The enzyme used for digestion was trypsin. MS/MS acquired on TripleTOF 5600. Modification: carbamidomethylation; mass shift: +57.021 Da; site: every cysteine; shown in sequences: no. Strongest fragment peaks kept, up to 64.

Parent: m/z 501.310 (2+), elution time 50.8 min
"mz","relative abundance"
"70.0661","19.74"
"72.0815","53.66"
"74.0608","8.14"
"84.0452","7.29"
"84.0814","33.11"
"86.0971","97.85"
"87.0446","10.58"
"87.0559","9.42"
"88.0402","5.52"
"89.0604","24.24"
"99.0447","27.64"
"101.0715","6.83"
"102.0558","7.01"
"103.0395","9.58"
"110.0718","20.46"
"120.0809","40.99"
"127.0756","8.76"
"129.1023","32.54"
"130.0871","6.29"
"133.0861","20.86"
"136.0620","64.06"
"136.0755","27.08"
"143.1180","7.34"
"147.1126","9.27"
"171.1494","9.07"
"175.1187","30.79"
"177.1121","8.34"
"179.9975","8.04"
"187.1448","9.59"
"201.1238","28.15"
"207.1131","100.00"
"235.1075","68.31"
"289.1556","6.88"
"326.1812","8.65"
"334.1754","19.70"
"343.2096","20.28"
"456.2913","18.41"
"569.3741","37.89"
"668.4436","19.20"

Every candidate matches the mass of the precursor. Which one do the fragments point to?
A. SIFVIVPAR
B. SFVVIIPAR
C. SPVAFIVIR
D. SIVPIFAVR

B. A count of matched b and y ions gives 3 for A, 7 for B, 1 for C and 2 for D.

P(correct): 0.99
Peak identities: {"imm(P)": 70.0661, "imm(V)": 72.0815, "imm(L/I)": 86.0971, "imm(F)": 120.0809, "y1": 175.1187, "a2": 207.1131, "b2": 235.1075, "y3-NH3": 326.1812, "b3": 334.1754, "y3": 343.2096, "y4": 456.2913, "y5": 569.3741, "y6": 668.4436}